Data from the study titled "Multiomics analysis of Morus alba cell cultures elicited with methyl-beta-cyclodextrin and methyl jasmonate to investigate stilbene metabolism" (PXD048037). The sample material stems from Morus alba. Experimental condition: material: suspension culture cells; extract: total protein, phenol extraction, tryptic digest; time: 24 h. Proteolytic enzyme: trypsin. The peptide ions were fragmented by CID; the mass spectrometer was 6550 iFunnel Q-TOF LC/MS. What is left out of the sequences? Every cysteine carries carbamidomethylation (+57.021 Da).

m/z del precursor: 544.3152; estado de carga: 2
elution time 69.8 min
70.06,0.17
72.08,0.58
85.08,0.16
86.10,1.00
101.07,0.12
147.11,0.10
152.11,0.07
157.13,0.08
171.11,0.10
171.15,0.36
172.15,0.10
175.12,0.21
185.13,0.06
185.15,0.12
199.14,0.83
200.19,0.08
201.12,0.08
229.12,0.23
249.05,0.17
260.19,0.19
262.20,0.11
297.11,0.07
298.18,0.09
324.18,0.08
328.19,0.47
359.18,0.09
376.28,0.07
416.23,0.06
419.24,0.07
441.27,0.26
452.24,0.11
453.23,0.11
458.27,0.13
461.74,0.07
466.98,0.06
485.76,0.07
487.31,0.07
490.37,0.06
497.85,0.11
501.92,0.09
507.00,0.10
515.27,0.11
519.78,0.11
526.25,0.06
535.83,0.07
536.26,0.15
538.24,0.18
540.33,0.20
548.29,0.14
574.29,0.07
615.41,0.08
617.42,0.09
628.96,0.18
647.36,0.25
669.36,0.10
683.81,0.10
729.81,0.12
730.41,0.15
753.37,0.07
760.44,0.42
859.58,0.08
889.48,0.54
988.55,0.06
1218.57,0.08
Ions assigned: 86.10 = imm L/I | 199.14 = b2 | 72.08 = imm V | 889.48 = y7 | 328.19 = b3 | 760.44 = y6 | 171.15 = a2 | 441.27 = b4 | 647.36 = y5 | 229.12 = int VE | 540.33 = b5 | 548.29 = y4 | 324.18 = y5^2+ | 419.24 = y3 | 988.55 = y8
Best hit: VVEIVEMLR
Match confidence: 0.99
Molecular formula: C48H86N12O14S; Calculated mass: 1086.6107 Da; Explained intensity: 52%; Cleavages seen: 6 of 8; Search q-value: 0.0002; From protein: NADH dehydrogenase [ubiquinone] flavoprotein 2 (L484_025727, W9R3Y3); Position in protein: 270-278; Residues whose order the peaks leave open: M7-R9